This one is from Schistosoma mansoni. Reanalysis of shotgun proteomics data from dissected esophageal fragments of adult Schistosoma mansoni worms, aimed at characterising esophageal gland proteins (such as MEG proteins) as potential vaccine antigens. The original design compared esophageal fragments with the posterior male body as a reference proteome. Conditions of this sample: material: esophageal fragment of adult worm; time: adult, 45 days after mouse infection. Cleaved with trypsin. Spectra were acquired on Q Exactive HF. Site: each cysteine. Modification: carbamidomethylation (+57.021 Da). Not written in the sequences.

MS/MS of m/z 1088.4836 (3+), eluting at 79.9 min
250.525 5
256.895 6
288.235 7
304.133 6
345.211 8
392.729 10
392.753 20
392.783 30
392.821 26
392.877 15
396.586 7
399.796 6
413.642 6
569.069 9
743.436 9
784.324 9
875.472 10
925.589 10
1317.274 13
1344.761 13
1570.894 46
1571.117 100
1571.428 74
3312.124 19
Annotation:
345.211	y3+
743.436	y7+
304.133	b3+
Candidates, best first:
1) VM[+15.9949]GMGQNMGYDAQNDAYVDMIEAGIIDPTK, probability 0.30
2) VMGMGQNMGYDAQNDAYVDM[+15.9949]IEAGIIDPTK, probability 0.20
3) VMGMGQNM[+15.9949]GYDAQNDAYVDMIEAGIIDPTK, probability 0.05
4) VMGM[+15.9949]GQNMGYDAQNDAYVDMIEAGIIDPTK, probability 0.05
Observed mass: 3262.429 Da